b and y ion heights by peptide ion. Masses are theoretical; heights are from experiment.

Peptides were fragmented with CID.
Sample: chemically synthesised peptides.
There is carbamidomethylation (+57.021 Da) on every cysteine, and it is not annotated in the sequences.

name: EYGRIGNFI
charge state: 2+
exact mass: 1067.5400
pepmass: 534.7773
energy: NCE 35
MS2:
279.170/1.000 (y2)
293.113/0.100 (b2)
388.724/0.133 (y7++)
393.213/0.167 (y3)
450.235/0.333 (y4)
469.230/0.600 (b8++)
470.256/0.333 (y8++)
506.236/0.267 (b4)
563.319/0.767 (y5)
619.320/0.133 (b5)
676.341/0.067 (b6)
719.420/0.067 (y6)
776.441/0.567 (y7)
790.384/0.167 (b7)
937.453/0.100 (b8)
//

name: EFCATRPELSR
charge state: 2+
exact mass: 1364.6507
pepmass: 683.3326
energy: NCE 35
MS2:
262.151/0.020 (y2)
277.118/0.020 (b2)
375.235/0.210 (y3)
379.219/0.010 (y6++)
429.743/0.020 (y7++)
437.149/0.040 (b3)
465.262/0.050 (y8++)
504.278/0.020 (y4)
545.277/0.080 (y9++)
596.277/0.020 (b10++)
601.330/0.470 (y5)
618.811/1.000 (y10++)
765.335/0.150 (b6)
858.479/0.010 (y7)
862.388/0.030 (b7)
991.430/0.260 (b8)
1089.547/0.050 (y9)
1104.514/0.040 (b9)
1191.546/0.130 (b10)
//

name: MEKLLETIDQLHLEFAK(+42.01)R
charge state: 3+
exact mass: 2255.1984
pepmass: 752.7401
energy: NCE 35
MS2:
261.090/0.040 (b2)
345.224/0.040 (y2)
372.702/0.020 (b6++)
389.185/0.060 (b3)
403.232/0.020 (y6++)
416.262/0.050 (y3)
423.225/0.030 (b7++)
471.761/0.120 (y7++)
502.269/0.210 (b4)
528.303/0.040 (y8++)
537.281/0.020 (b9++)
563.330/0.120 (y4)
592.333/0.100 (y9++)
601.310/0.060 (b10++)
615.353/0.150 (b5)
649.846/0.210 (y10++)
657.852/0.060 (b11++)
692.373/0.180 (y5)
706.388/0.140 (y11++)
726.382/0.160 (b12++)
744.396/0.320 (b6)
756.912/0.030 (y12++)
782.924/0.070 (b13++)
805.457/0.210 (y6)
821.433/0.260 (y13++)
845.444/0.030 (b7)
847.445/0.100 (b14++)
877.975/1.000 (y14++)
920.979/0.030 (b15++)
934.517/0.730 (y15++)
942.516/0.200 (y7)
956.498/0.070 (b16++)
958.528/0.060 (b8)
998.565/0.210 (y16++)
1041.551/0.090 (b17++)
1055.600/0.090 (y8)
1063.086/0.060 (y17++)
1073.555/0.080 (b9)
1183.658/0.030 (y9)
1201.613/0.020 (b10)
1298.685/0.020 (y10)
1314.697/0.030 (b11)
//